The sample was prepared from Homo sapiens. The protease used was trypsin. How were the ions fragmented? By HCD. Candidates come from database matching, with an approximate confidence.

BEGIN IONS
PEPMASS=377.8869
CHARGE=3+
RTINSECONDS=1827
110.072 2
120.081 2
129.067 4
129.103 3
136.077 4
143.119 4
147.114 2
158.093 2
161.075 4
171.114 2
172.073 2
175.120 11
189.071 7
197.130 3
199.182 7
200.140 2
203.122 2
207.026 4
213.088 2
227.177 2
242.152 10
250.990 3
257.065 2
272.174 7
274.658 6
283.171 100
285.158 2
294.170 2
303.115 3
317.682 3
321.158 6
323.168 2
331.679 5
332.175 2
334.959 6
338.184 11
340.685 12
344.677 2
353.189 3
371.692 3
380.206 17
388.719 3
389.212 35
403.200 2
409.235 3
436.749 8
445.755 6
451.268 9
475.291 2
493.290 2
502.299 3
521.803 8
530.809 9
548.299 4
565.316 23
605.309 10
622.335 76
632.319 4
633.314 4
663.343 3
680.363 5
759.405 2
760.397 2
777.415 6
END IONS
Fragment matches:
ion	m/z
y1 +R	175.120
y2 +P	272.174
y4^2+ +HR	283.171
y5 +N[+0.9840]	680.363
y5^2+	340.685
y6 +P	777.415
y6^2+	389.212
y7^2+ +L	445.755
y8^2+ +L	502.299
y9^2+ +G	530.809
b2 +AG	129.067
b3 +L	242.152
y1-17	158.093
y4-17^2+	274.658
y5-17	663.343
y5-17^2+	332.175
y6-17	760.397
internal GL-28	143.119
internal GL	171.114
internal LL-28	199.182
internal PN[+0.9840]	213.088
internal LL	227.177
internal HR	294.170
Imm-H	110.072
Call: AGLLPN[+0.9840]HRPR
Match probability: 99%
Modifications: deamidation on N6
Matched intensity: 48%
From protein: Large ribosomal subunit protein mL66 (MRPS18A, Q9NVS2)
Protein's organism: Homo sapiens
Likely also present: MGNIYR (2+, m/z 377.19): b2 189.071, b3 303.115, y2 338.184, y3 451.268, y4 565.316, y5 622.335